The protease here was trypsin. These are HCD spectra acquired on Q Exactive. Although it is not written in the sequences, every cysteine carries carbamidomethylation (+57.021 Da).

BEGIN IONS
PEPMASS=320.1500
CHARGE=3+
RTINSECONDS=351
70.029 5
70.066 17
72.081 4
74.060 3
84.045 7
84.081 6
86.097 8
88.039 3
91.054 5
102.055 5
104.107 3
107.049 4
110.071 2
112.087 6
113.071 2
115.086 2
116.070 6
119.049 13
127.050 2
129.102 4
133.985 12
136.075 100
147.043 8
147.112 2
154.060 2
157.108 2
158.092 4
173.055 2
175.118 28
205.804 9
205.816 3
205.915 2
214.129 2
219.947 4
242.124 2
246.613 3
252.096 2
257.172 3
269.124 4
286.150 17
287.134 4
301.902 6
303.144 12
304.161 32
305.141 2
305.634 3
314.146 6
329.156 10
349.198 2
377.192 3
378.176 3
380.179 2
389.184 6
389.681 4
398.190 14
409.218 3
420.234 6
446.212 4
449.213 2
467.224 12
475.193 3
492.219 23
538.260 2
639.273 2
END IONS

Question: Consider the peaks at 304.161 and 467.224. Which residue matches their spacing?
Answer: The gap comes to 163.063. The residue that fits is tyrosine (Y), residue mass 163.063.

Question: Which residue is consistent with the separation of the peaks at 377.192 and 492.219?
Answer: gap=115.027; residue=aspartate (D); residue mass=115.027

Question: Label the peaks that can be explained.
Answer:
175.118  y1+
304.161  y2+
467.224  y3+
639.273  y5+
398.190  y6++
377.192  b3+
492.219  b4+
246.613  b4++
157.108  y1-H2O+
158.092  y1-NH3+
286.150  y2-H2O+
287.134  y2-NH3+
449.213  y3-H2O+
389.184  y6-H2O++
389.681  y6-NH3++
303.144  b2-NH3+
475.193  b4-NH3+
349.198  a3+
314.146  precursor-H2O+++
173.055  GD internal
214.129  RG internal
329.156  RGD internal
84.045  E-H2O immonium
88.039  D immonium
102.055  E immonium
112.087  R-NH3 immonium
136.075  Y immonium

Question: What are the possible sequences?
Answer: YRGDYER (prob. 0.99)